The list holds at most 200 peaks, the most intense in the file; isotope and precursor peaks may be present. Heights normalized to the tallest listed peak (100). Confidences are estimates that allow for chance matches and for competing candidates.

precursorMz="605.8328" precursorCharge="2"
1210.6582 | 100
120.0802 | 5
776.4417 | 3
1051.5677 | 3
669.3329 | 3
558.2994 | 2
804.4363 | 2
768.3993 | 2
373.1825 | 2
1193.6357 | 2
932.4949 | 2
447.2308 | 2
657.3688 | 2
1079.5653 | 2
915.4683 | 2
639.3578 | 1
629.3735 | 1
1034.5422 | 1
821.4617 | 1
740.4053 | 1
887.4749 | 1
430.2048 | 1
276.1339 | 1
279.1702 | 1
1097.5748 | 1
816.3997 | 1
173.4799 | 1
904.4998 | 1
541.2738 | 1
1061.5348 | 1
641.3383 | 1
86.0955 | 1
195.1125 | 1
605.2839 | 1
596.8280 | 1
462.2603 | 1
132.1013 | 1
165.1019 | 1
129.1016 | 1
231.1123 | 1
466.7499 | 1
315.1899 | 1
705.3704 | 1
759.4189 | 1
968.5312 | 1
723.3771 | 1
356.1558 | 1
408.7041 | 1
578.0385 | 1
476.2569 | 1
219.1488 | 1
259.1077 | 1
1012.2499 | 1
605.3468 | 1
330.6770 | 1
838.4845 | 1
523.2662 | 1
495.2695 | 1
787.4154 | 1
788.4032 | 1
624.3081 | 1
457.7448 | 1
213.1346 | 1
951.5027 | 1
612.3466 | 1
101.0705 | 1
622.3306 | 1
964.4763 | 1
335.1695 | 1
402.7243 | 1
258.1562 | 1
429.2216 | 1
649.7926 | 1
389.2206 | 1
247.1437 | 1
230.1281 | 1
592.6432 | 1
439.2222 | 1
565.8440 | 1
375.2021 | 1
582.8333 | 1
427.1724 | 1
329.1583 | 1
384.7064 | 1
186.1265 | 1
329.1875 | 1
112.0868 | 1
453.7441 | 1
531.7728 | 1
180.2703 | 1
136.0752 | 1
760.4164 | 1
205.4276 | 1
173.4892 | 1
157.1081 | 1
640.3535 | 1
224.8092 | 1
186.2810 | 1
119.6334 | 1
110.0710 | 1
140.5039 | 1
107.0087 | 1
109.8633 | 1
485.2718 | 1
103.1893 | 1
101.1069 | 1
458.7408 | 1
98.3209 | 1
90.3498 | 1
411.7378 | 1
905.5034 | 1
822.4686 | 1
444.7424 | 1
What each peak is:
132.1013  y1 +L
279.1702  y2 +F
838.4845  y7
258.1562  b2 +RT
373.1825  b3 +D
430.2048  b4 +G
558.2994  b5 +K
657.3688  b6 +V
329.1875  b6^2
804.4363  b7 +F
402.7243  b7^2
932.4949  b8 +Q
466.7499  b8^2
1079.5653  b9 +F
389.2206  y3-H2O
821.4617  y7-NH3
356.1558  b3-NH3
541.2738  b5-NH3
639.3578  b6-H2O
787.4154  b7-NH3
915.4683  b8-NH3
457.7448  b8-H2O^2
531.7728  b9-NH3^2
629.3735  a6
776.4417  a7
904.4998  a8
1051.5677  a9
596.8280  p-H2O^2
1210.6582  p
86.0955  Imm-L/I
101.0705  Imm-Q
101.1069  Imm-K
112.0868  Imm-R-NH3
120.0802  Imm-F
822.4686  y7-NH3+i
905.5034  a8+i
Matches: {"RTDGKVFQFL": "fairly high"}
PTMs: none
Molecular formula: C56H87N15O15
Monoisotopic mass: 1209.6506 Da
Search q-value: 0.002
From protein: Large ribosomal subunit protein eL24 (RPL24, P83731)
Protein positions: 23-32
Organism: Homo sapiens
Order taken from the database: R1-T2

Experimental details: Material from Homo sapiens was analysed. Experimental condition: run type: fraction series; strain: SK-N-MC expressing HLA-A*02:01; material: cells; health: Ewing sarcoma; treatment: untreated; extract: HLA class I peptides (bb7.2 immunoprecipitation); fraction: 10. There was no protease digestion in this experiment. Note that the instrument was Orbitrap Fusion.